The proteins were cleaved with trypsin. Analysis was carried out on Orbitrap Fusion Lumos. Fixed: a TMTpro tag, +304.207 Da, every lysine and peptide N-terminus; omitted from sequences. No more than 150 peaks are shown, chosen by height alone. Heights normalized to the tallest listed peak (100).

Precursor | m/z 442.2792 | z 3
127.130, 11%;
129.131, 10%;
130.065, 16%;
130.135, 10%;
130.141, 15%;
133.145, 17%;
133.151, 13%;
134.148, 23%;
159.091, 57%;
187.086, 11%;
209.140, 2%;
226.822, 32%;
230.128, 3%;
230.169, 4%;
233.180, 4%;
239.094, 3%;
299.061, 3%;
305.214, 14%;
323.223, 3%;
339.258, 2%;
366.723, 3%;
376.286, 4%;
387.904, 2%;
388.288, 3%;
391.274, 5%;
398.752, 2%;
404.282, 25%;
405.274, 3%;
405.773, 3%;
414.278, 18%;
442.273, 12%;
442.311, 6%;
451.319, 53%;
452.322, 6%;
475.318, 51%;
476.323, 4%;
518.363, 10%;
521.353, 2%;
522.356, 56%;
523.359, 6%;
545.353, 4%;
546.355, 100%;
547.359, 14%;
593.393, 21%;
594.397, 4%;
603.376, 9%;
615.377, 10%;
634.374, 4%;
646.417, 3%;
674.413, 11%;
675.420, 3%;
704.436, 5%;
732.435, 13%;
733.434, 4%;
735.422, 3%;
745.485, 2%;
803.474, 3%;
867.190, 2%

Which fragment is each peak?
451.319 → y1 +K
522.356 → y2 +A
593.393 → y3 +A
404.282 → b1 +V
475.318 → b2 +A
546.355 → b3 +A
732.435 → b4 +W
803.474 → b5 +A
376.286 → a1
518.363 → a3
704.436 → a4
159.091 → immonium W
305.214 → intact tag
127.130 → reporter ion
129.131 → reporter ion
130.135 → reporter ion
130.141 → reporter ion
133.145 → reporter ion
133.151 → reporter ion
134.148 → reporter ion
452.322 → y1 M+1
476.323 → b2 M+1
523.359 → y2 M+1
547.359 → b3 M+1
594.397 → y3 M+1
733.434 → b4 M+1

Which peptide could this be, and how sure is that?
VAAWAAK
How sure: 0.99
Also possible: n/a